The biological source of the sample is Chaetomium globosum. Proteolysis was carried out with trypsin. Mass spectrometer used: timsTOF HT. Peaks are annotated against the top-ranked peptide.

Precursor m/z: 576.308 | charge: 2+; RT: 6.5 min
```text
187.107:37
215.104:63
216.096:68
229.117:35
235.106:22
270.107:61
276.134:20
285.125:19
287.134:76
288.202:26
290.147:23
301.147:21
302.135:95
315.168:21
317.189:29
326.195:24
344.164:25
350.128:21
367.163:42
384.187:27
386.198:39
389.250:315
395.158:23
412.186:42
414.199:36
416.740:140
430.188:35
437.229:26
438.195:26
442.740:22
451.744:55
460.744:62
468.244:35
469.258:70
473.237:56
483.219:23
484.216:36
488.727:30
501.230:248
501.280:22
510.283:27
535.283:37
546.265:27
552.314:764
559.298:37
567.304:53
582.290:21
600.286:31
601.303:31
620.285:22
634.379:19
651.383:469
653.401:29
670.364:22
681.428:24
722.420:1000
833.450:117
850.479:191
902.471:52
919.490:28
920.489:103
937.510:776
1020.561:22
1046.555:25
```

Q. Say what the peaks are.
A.
a2 187.107
b2 215.104
SQ internal 216.096
SQA internal 287.134
y2 288.202
b3 302.135
VSQ internal 315.168
y5-H2O²⁺ 317.189
y5²⁺ 326.195
y3 389.250
b4-H2O 412.186
y7-H2O²⁺ 416.740
y8-NH3²⁺ 460.744
y8²⁺ 469.258
a5 473.237
b5-H2O 483.219
b5 501.230
y9-NH3²⁺ 510.283
y4-NH3 535.283
y4 552.314
prec-H2O²⁺ 567.304
b6-H2O 582.290
y5 651.383
y6 722.420
y7-NH3 833.450
y7 850.479
y8-NH3 920.489
y8 937.510

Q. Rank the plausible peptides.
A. DVSQAVYTLR
Reliability: 0.99
Not ruled out: none

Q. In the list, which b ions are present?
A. b2, b3 and b5.